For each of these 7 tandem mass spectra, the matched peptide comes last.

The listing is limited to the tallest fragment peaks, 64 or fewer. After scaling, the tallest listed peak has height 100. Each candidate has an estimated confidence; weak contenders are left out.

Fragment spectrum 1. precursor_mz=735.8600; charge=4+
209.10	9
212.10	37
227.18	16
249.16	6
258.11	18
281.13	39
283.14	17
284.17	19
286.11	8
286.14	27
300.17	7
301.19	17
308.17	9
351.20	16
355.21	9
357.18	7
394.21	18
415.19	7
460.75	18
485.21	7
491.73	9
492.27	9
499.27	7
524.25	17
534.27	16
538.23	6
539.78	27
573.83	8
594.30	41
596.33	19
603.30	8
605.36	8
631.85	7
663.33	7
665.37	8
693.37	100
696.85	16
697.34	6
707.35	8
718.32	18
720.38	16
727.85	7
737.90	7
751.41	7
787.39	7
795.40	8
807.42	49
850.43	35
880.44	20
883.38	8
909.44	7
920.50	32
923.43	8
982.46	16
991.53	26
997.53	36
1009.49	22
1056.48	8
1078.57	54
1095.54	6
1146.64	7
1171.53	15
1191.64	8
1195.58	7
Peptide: [+43.0058]-ADALTNAVAHVDDMPNALSALSDLHAHK - 90%
Calculated mass: 2939.4196 Da | Matched intensity: 33% | From protein: Hemoglobin subunit alpha (HBA1, P69905) | Taxon: Homo sapiens | Precursor neutral mass: 2939.411 Da | Residues whose order the peaks leave open: D2-N16, H27-K28
Marked peaks: 284.17 is y2, 355.21 is y3, 492.27 is y4, 605.36 is y5, 720.38 is y6, 807.42 is y7, 920.50 is y8, 460.75 is y8^2+, 991.53 is y9, 1078.57 is y10, 539.78 is y10^2+, 1191.64 is y11, 596.33 is y11^2+, 631.85 is y12^2+, 707.35 is y27^4+, 909.44 is y17-NH3^2+, 923.43 is b18-NH3^2+, 283.14 is internal PNA, 308.17 is internal VAH

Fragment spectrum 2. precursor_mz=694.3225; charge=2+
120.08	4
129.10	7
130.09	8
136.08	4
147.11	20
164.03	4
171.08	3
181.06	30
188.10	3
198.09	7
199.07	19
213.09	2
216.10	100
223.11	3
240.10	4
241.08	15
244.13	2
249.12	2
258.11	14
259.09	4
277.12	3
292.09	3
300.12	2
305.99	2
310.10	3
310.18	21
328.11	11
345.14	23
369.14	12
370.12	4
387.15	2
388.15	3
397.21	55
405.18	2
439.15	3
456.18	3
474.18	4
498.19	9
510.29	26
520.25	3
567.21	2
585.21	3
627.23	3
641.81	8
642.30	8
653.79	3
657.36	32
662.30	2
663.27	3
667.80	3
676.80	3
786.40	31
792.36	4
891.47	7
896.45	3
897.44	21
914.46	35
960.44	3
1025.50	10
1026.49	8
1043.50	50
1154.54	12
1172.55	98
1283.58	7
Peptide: SQEEQEFLSYK - 99%
Calculated mass: 1386.6303 Da | Matched intensity: 87% | From protein: C-type lectin domain family 4 member E (CLEC4E, Q9ULY5) | Taxon: Homo sapiens | Precursor neutral mass: 1386.630 Da | Residues whose order the peaks leave open: S1-Q2
Marked peaks: 147.11 is y1, 310.18 is y2, 397.21 is y3, 510.29 is y4, 657.36 is y5, 786.40 is y6, 914.46 is y7, 1043.50 is y8, 1172.55 is y9, 216.10 is b2, 345.14 is b3, 474.18 is b4, 129.10 is y1-H2O, 130.09 is y1-NH3, 896.45 is y7-H2O, 897.44 is y7-NH3, 1025.50 is y8-H2O, 1026.49 is y8-NH3, 1154.54 is y9-H2O, 1283.58 is y10-NH3, 641.81 is y10-H2O^2+, 198.09 is b2-H2O, 199.07 is b2-NH3, 328.11 is b3-NH3, 456.18 is b4-H2O, 585.21 is b5-NH3, 188.10 is a2, 240.10 is internal QE-H2O, 241.08 is internal EE-H2O, 249.12 is internal EF-CO, 258.11 is internal QE, 259.09 is internal EE, 277.12 is internal EF, 369.14 is internal QEE-H2O, 387.15 is internal QEE, 405.18 is internal QEF, 120.08 is immonium F, 136.08 is immonium Y, 642.30 is y10-H2O^2+ 13C

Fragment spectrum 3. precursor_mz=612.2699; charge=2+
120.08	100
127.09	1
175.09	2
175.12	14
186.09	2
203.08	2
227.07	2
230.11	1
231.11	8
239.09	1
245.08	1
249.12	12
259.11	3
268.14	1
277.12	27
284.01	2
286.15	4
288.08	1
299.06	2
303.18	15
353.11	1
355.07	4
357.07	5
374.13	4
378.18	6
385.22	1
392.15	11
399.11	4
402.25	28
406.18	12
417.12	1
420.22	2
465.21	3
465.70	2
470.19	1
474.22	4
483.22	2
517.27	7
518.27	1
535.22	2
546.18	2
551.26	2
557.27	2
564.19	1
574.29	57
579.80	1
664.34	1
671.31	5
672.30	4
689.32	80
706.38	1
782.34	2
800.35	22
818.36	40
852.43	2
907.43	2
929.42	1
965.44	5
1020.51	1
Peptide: [-17.0265]-QFFEDGDVQR - 99%
Calculated mass: 1222.5255 Da | Matched intensity: 90% | From protein: Zinc finger protein 511 (ZNF511, Q8NB15) | Taxon: Homo sapiens | Precursor neutral mass: 1222.525 Da | Residues whose order the peaks leave open: Q1-F2
Marked peaks: 175.12 is y1, 303.18 is y2, 402.25 is y3, 517.27 is y4, 574.29 is y5, 689.32 is y6, 818.36 is y7, 965.44 is y8, 483.22 is y8^2+, 259.11 is b2, 406.18 is b3, 535.22 is b4, 286.15 is y2-NH3, 385.22 is y3-NH3, 557.27 is y5-NH3, 671.31 is y6-H2O, 672.30 is y6-NH3, 800.35 is y7-H2O, 474.22 is y8-H2O^2+, 231.11 is a2, 378.18 is a3, 227.07 is internal ED-H2O, 245.08 is internal ED, 249.12 is internal FE-CO, 277.12 is internal FE, 288.08 is internal DGD, 374.13 is internal FED-H2O, 392.15 is internal FED, 417.12 is internal EDGD, 120.08 is immonium F

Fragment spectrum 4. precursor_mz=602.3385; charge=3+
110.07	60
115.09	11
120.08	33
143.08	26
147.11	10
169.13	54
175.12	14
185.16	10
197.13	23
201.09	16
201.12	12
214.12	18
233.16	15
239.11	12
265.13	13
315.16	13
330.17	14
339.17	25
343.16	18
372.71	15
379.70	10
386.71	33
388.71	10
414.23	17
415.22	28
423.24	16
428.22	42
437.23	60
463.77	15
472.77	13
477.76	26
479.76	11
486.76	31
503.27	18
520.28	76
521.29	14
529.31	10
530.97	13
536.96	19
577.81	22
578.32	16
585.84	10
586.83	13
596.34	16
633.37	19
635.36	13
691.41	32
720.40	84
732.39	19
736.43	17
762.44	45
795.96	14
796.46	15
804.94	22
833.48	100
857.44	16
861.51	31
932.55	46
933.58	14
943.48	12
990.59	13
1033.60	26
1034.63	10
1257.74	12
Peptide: PVHTISHTVISLPTFR - 99%
Calculated mass: 1803.9996 Da | Matched intensity: 56% | From protein: Fibulin-1 (FBLN1, P23142) | Taxon: Homo sapiens | Precursor neutral mass: 1803.994 Da | Residues whose order the peaks leave open: P1-V2, H3-H7, T14-F15
Marked peaks: 175.12 is y1, 423.24 is y3, 520.28 is y4, 633.37 is y5, 720.40 is y6, 833.48 is y7, 932.55 is y8, 1033.60 is y9, 804.94 is y14^2+, 536.96 is y14^3+, 197.13 is b2, 386.71 is b7^2+, 437.23 is b8^2+, 486.76 is b9^2+, 428.22 is b8-H2O^2+, 477.76 is b9-H2O^2+, 577.81 is b11-H2O^2+, 169.13 is a2, 596.34 is precursor-H2O^3+, 201.12 is internal IS, 239.11 is internal HT, 110.07 is immonium H, 120.08 is immonium F

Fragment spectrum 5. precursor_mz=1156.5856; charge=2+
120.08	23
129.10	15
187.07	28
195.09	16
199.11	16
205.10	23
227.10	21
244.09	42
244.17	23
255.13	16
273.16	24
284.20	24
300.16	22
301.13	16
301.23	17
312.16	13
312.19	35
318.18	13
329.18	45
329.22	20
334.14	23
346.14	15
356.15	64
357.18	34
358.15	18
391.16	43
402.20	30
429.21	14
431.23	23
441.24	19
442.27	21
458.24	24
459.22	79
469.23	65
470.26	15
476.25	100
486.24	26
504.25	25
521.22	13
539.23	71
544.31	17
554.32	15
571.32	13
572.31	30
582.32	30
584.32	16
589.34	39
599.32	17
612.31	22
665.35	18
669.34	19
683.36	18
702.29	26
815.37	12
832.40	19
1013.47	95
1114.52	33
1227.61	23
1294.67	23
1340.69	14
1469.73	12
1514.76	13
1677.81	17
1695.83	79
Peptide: FGEGLLPEEILTPTLYHGYY - 99%
Calculated mass: 2311.1413 Da | Matched intensity: 60% | From protein: Heat shock protein beta-2 (HSPB2, Q16082) | Taxon: Homo sapiens | Precursor neutral mass: 2311.157 Da | Residues whose order the peaks leave open: F1-G2, P7-E8, P13-T14, H17-Y20
Marked peaks: 539.23 is y4, 702.29 is y5, 815.37 is y6, 1013.47 is y8, 1114.52 is y9, 1227.61 is y10, 1340.69 is y11, 1469.73 is y12, 1695.83 is y14, 205.10 is b2, 334.14 is b3, 391.16 is b4, 504.25 is b5, 521.22 is y4-H2O, 1677.81 is y14-H2O, 486.24 is b5-H2O, 599.32 is b6-H2O, 476.25 is a5, 244.09 is internal GEG, 284.20 is internal GLL, 300.16 is internal EGL, 312.19 is internal LTP, 356.15 is internal PEE, 357.18 is internal GEGL, 358.15 is internal YHG, 469.23 is internal LPEE, 582.32 is internal PEEIL, 612.31 is internal PTLYH, 669.34 is internal PTLYHG, 683.36 is internal PEEILT, 120.08 is immonium F

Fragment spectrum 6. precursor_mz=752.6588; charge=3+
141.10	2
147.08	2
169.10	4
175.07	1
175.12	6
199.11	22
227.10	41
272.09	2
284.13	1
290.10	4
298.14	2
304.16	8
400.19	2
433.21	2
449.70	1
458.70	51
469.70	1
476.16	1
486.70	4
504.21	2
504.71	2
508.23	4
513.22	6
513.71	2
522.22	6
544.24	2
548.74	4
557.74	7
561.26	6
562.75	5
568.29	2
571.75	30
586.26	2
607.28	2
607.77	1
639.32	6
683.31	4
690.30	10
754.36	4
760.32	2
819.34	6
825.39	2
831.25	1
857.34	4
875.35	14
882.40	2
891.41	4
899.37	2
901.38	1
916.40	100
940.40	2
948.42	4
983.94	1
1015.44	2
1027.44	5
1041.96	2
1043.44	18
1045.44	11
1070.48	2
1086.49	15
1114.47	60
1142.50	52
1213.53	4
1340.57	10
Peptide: SSDADQRDPAAPEPEEQEER - 99%
Calculated mass: 2254.9574 Da | Matched intensity: 93% | From protein: Ubiquitin-conjugating enzyme E2 E3 (UBE2E3, Q969T4) | Taxon: Homo sapiens | Precursor neutral mass: 2254.955 Da | Residues whose order the peaks leave open: Q6-R7
Marked peaks: 175.12 is y1, 304.16 is y2, 433.21 is y3, 561.26 is y4, 690.30 is y5, 819.34 is y6, 916.40 is y7, 458.70 is y7^2+, 1045.44 is y8, 1142.50 is y9, 571.75 is y9^2+, 1213.53 is y10, 607.28 is y10^2+, 948.42 is y16^2+, 983.94 is y17^2+, 175.07 is b2, 290.10 is b3, 476.16 is b5, 760.32 is b7, 875.35 is b8, 486.70 is b9^2+, 1043.44 is b10, 522.22 is b10^2+, 1114.47 is b11, 557.74 is b11^2+, 1340.57 is b13, 544.24 is y4-NH3, 899.37 is y7-NH3, 449.70 is y7-H2O^2+, 1027.44 is y8-H2O, 562.75 is y9-H2O^2+, 882.40 is y15-NH3^2+, 272.09 is b3-H2O, 857.34 is b8-H2O, 513.22 is b10-H2O^2+, 513.71 is b10-NH3^2+, 548.74 is b11-H2O^2+, 147.08 is a2, 1015.44 is a10, 1086.49 is a11, 141.10 is internal PA-CO, 169.10 is internal PA, 199.11 is internal PE-CO, 227.10 is internal PE, 284.13 is internal DPA, 298.14 is internal APE, 400.19 is internal DQR

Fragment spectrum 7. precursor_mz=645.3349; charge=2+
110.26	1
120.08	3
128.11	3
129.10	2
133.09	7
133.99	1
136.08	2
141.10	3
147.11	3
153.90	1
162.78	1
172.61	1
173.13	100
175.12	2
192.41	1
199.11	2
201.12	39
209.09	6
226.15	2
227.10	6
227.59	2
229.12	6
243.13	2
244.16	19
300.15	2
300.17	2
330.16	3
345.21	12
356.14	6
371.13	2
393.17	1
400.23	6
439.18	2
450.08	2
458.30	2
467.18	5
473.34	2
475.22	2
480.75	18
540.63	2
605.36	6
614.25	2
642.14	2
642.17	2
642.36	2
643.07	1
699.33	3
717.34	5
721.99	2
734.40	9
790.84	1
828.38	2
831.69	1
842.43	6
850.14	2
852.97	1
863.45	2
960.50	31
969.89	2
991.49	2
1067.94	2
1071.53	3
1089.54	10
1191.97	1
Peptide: SIEPEEFLTPK - 99%
Calculated mass: 1288.6551 Da | Matched intensity: 76% | From protein: Prostate-specific antigen (KLK3, P07288) | Taxon: Homo sapiens | Precursor neutral mass: 1288.655 Da | Residues whose order the peaks leave open: S1-I2
Marked peaks: 147.11 is y1, 244.16 is y2, 345.21 is y3, 458.30 is y4, 605.36 is y5, 734.40 is y6, 863.45 is y7, 960.50 is y8, 480.75 is y8^2+, 1089.54 is y9, 201.12 is b2, 330.16 is b3, 129.10 is y1-H2O, 226.15 is y2-H2O, 1071.53 is y9-H2O, 173.13 is a2, 199.11 is internal TP, 209.09 is internal EP-H2O, 227.10 is internal EP, 243.13 is internal IE, 356.14 is internal EPE, 717.34 is internal PEEFLT, 120.08 is immonium F

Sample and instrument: organism=Homo sapiens. The fragments were produced by HCD.